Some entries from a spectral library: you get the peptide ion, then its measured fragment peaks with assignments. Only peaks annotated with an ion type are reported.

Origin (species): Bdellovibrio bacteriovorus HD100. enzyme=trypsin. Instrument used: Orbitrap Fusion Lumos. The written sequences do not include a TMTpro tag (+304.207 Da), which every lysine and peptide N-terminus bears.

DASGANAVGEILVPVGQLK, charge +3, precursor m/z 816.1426
m/z = 169.133, abundance = 76, label = int VP-CO
m/z = 187.071, abundance = 39, label = int GE
m/z = 197.128, abundance = 50, label = int VP
m/z = 227.175, abundance = 18, label = int IL
m/z = 243.108, abundance = 16, label = int GAN
m/z = 254.150, abundance = 31, label = int PVG
m/z = 285.155, abundance = 18, label = int NAV
m/z = 286.139, abundance = 73, label = int VGE
m/z = 300.155, abundance = 50, label = int GEI
m/z = 305.214, abundance = 28, label = whole tag
m/z = 357.176, abundance = 18, label = int AVGE
m/z = 382.207, abundance = 61, label = int PVGQ
m/z = 451.320, abundance = 300, label = y1
m/z = 473.305, abundance = 195, label = y6(2+)
m/z = 522.840, abundance = 37, label = y7(2+)
m/z = 564.404, abundance = 178, label = y2
m/z = 578.309, abundance = 50, label = b3
m/z = 635.331, abundance = 101, label = b4
m/z = 675.439, abundance = 25, label = y3-NH3
m/z = 692.462, abundance = 60, label = y3
m/z = 706.368, abundance = 180, label = b5
m/z = 732.458, abundance = 20, label = y4-NH3
m/z = 749.483, abundance = 297, label = y4
m/z = 820.411, abundance = 163, label = b6
m/z = 848.551, abundance = 57, label = y5
m/z = 863.454, abundance = 28, label = a7
m/z = 891.448, abundance = 432, label = b7
m/z = 928.583, abundance = 33, label = y6-NH3
m/z = 945.604, abundance = 1000, label = y6
m/z = 962.518, abundance = 17, label = a8
m/z = 973.487, abundance = 17, label = b8-NH3
m/z = 990.516, abundance = 179, label = b8
m/z = 1044.671, abundance = 94, label = y7
m/z = 1047.537, abundance = 50, label = b9
m/z = 1148.582, abundance = 14, label = a10
m/z = 1157.751, abundance = 40, label = y8
m/z = 1176.580, abundance = 274, label = b10
m/z = 1289.662, abundance = 75, label = b11
m/z = 1402.750, abundance = 58, label = b12
m/z = 1501.820, abundance = 32, label = b13
Confidence: 99%

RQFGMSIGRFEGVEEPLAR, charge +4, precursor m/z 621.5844
m/z = 175.118, abundance = 469, label = y1
m/z = 211.144, abundance = 59, label = int PL
m/z = 228.649, abundance = 70, label = y4(2+)
m/z = 229.129, abundance = 74, label = y2-NH3
m/z = 231.161, abundance = 84, label = b1(2+)
m/z = 246.155, abundance = 48, label = y2
m/z = 286.677, abundance = 56, label = b2-NH3(2+)
m/z = 295.191, abundance = 48, label = b2(2+)
m/z = 305.214, abundance = 89, label = whole tag
m/z = 388.722, abundance = 39, label = b4-NH3(2+)
m/z = 397.236, abundance = 39, label = b4(2+)
m/z = 439.266, abundance = 125, label = y4-NH3
m/z = 446.586, abundance = 199, label = b9(3+)
m/z = 456.291, abundance = 875, label = y4
m/z = 461.313, abundance = 80, label = b1
m/z = 538.620, abundance = 201, label = b11(3+)
m/z = 557.629, abundance = 116, label = b12(3+)
m/z = 572.346, abundance = 172, label = b2-NH3
m/z = 585.334, abundance = 261, label = y5
m/z = 590.651, abundance = 138, label = b13(3+)
m/z = 633.666, abundance = 511, label = b14(3+)
m/z = 660.861, abundance = 325, label = b9-NH3(2+)
m/z = 676.679, abundance = 1000, label = b15(3+)
m/z = 714.376, abundance = 321, label = y6
m/z = 780.408, abundance = 341, label = y14(2+)
m/z = 813.442, abundance = 122, label = y7
m/z = 827.427, abundance = 324, label = b12-NH3(2+)
m/z = 845.934, abundance = 119, label = y15(2+)
m/z = 870.466, abundance = 462, label = y8
m/z = 874.439, abundance = 418, label = y16(2+)
m/z = 947.974, abundance = 243, label = y17(2+)
m/z = 949.992, abundance = 123, label = b14(2+)
m/z = 999.514, abundance = 101, label = y9
m/z = 1003.497, abundance = 55, label = y18-NH3(2+)
m/z = 1012.002, abundance = 273, label = y18(2+)
m/z = 1014.517, abundance = 275, label = b15(2+)
m/z = 1146.577, abundance = 169, label = y10
m/z = 1342.671, abundance = 55, label = y12-NH3
Confidence: 99%

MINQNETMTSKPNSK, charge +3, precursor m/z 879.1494
m/z = 305.214, abundance = 187, label = whole tag
m/z = 408.259, abundance = 84, label = a1
m/z = 436.254, abundance = 358, label = b1
m/z = 451.319, abundance = 117, label = y1
m/z = 521.343, abundance = 35, label = a2
m/z = 538.351, abundance = 116, label = y2
m/z = 549.338, abundance = 209, label = b2
m/z = 591.378, abundance = 90, label = y5(2+)
m/z = 634.893, abundance = 95, label = y6(2+)
m/z = 652.394, abundance = 60, label = y3
m/z = 663.380, abundance = 162, label = b3
m/z = 685.417, abundance = 108, label = y7(2+)
m/z = 731.436, abundance = 30, label = y4-H2O
m/z = 749.446, abundance = 1000, label = y4
m/z = 750.940, abundance = 45, label = y8(2+)
m/z = 791.440, abundance = 129, label = b4
m/z = 801.460, abundance = 70, label = y9(2+)
m/z = 873.144, abundance = 107, label = precursor-H2O(3+)
m/z = 905.482, abundance = 85, label = b5
m/z = 923.001, abundance = 60, label = y11(2+)
m/z = 934.995, abundance = 125, label = b11-H2O(2+)
m/z = 944.001, abundance = 340, label = b11(2+)
m/z = 987.033, abundance = 29, label = y12(2+)
m/z = 1034.526, abundance = 111, label = b6
m/z = 1044.054, abundance = 62, label = y13(2+)
m/z = 1049.543, abundance = 49, label = b13(2+)
m/z = 1100.600, abundance = 54, label = y14(2+)
m/z = 1135.573, abundance = 134, label = b7
m/z = 1181.747, abundance = 51, label = y5
m/z = 1367.661, abundance = 69, label = b9
m/z = 1369.833, abundance = 71, label = y7
m/z = 1436.683, abundance = 31, label = b10-H2O
m/z = 1454.697, abundance = 57, label = b10
m/z = 1500.857, abundance = 30, label = y8
m/z = 1601.908, abundance = 36, label = y9
Confidence: 99%